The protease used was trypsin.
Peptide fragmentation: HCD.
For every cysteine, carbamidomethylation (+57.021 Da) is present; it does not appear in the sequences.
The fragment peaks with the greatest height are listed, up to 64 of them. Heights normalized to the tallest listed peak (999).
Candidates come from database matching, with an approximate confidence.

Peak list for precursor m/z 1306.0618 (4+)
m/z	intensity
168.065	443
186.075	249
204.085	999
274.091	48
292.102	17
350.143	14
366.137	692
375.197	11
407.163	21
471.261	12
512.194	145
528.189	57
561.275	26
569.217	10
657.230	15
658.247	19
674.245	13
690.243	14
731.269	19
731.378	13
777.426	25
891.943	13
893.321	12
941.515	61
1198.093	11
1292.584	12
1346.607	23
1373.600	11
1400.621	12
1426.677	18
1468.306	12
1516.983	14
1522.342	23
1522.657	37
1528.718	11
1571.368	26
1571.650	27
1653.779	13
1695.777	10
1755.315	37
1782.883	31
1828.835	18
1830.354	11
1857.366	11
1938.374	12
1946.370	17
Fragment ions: no ion series assigned
Rank 1: no peptide assigned
Precursor neutral mass: 5220.218 Da